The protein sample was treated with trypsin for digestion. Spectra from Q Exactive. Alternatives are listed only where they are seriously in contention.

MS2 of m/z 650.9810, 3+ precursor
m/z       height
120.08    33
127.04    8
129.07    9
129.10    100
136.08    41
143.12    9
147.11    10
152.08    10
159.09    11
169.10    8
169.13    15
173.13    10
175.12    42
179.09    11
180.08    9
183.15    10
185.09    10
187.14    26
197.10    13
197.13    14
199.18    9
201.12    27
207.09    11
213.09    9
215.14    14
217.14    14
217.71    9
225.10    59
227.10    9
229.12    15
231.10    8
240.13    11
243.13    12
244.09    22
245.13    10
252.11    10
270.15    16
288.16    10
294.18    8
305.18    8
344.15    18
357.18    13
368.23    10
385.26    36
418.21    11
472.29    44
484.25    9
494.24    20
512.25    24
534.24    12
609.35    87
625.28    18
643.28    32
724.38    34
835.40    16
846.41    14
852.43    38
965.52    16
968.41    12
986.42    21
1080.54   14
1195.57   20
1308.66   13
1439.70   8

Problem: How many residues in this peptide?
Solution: Length: 17 residues.

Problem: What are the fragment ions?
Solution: y5 = 609.35 | b2 = 225.10 | y4 = 472.29 | y1 = 175.12 | y7 = 852.43 | y3 = 385.26 | y6 = 724.38 | b6 = 643.28 | internal-SL = 201.12 | b5 = 512.25 | internal-QD = 244.09 | b9 = 986.42 | b5-H2O = 494.24 | y10 = 1195.57 | b6-H2O = 625.28 | internal-LDD = 344.15 | internal-SSL-H2O = 270.15 | y8 = 965.52 | y7-NH3 = 835.40 | internal-LD = 229.12 | y9 = 1080.54 | internal-LM-CO = 217.14 | internal-DIQ = 357.18 | a2 = 197.10 | y11 = 1308.66 | b9-H2O = 968.41 | y7-NH3²⁺ = 418.21 | b2-H2O = 207.09 | internal-SL-CO = 173.13 | internal-LM = 245.13 | internal-SSL = 288.16 | internal-SP = 185.09 | y3-NH3 = 368.23 | a5 = 484.25 | y5²⁺ = 305.18 | y12 = 1439.70

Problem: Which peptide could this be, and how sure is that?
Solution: {"HSSSLMLDDIQDHSPLR": "very high"}

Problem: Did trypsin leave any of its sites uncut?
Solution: No missed cleavages.

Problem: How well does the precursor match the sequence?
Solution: theoretical_mz=650.9828; error=-2.7 ppm.

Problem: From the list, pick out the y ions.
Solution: y1, y3, y4, y5, y6, y7, y8, y9, y10, y11 and y12.

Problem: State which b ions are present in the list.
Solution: b2, b5, b6 and b9.